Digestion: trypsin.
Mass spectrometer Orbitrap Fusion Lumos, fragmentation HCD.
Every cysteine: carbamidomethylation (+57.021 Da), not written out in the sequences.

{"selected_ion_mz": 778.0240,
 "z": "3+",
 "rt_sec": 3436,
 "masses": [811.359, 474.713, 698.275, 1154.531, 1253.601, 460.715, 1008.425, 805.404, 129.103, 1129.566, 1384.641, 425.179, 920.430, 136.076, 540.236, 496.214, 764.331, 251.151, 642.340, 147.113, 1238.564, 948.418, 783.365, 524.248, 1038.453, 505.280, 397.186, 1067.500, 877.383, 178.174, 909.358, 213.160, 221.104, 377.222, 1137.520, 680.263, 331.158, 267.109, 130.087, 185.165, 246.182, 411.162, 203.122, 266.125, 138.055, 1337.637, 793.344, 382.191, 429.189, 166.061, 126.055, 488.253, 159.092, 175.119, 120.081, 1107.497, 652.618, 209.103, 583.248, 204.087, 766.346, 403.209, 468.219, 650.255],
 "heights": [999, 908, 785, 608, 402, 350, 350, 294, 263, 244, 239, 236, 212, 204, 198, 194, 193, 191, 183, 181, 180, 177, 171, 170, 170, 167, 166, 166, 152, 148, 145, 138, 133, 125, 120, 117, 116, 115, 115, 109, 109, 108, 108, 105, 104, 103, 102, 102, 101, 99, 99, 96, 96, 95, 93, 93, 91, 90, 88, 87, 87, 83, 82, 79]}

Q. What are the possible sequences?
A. ASEHASDIHMVSFDYHQMVK (prob. 99%)

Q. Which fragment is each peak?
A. 811.36 (b8), 474.71 (b9++), 698.28 (b7), 1154.53 (y9), 1253.60 (y10), 460.72 (y7++), 805.40 (y6), 129.10 (y1-H2O), 1384.64 (y11), 425.18 (b4), 920.43 (y7), 136.08 (imm Y), 540.24 (b10++), 496.21 (b5), 764.33 (b14++), 251.15 (internal IH), 642.34 (y5), 147.11 (y1), 948.42 (b9), 783.37 (a8), 505.28 (y4), 397.19 (a4), 1067.50 (y8), 377.22 (y3), 680.26 (b7-H2O), 267.11 (internal EH), 130.09 (y1-NH3), 246.18 (y2), 411.16 (internal HASD), 266.13 (internal HQ), 793.34 (b8-H2O), 382.19 (internal IHM), 429.19 (internal YHQ), 488.25 (y4-NH3), 120.08 (imm F), 209.10 (internal HA), 583.25 (b6), 204.09 (b4-H2O++), 403.21 (y6++), 468.22 (a5)

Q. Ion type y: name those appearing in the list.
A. y1, y2, y3, y4, y5, y6, y7, y8, y9, y10 and y11.